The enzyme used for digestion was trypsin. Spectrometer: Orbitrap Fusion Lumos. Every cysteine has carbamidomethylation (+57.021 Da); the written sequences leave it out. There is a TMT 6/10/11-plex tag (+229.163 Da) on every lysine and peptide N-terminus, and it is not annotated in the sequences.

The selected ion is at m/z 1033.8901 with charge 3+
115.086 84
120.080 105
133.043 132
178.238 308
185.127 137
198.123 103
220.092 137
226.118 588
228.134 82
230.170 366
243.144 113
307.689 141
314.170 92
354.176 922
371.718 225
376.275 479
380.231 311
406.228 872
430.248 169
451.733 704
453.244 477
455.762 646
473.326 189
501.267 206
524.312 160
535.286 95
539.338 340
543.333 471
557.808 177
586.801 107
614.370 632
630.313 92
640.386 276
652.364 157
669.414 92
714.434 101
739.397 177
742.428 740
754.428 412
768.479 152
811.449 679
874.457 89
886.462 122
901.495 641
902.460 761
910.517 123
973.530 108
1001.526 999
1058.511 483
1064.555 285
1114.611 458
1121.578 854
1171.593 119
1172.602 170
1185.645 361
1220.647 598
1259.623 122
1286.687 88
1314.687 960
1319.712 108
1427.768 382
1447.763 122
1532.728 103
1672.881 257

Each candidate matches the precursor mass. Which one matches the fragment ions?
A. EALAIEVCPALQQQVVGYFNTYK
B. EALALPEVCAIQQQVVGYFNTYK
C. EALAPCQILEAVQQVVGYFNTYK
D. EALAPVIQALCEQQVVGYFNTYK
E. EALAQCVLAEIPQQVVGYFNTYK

Answer E: EALAQCVLAEIPQQVVGYFNTYK.

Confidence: high, 99%
Assigned peaks: imm F (120.080) | imm C(cam) (133.043) | internal AL (185.127) | internal PQ-CO (198.123) | internal PQ (226.118) | internal QV (228.134) | intact tag (230.170) | internal LAE (314.170) | internal PQQ (354.176) | y1 (376.275) | b2 (430.248) | internal PQQV (453.244) | y2 (539.338) | b3 (543.333) | b4 (614.370) | y3 (640.386) | a5 (714.434) | b5 (742.428) | y4 (754.428) | a6 (874.457) | y5 (901.495) | b6 (902.460) | a7 (973.530) | b7 (1001.526) | y6 (1064.555) | b8 (1114.611) | y7 (1121.578) | b9 (1185.645) | y8 (1220.647) | a10 (1286.687) | b10 (1314.687) | y9 (1319.712) | b11 (1427.768) | y10 (1447.763) | y12 (1672.881)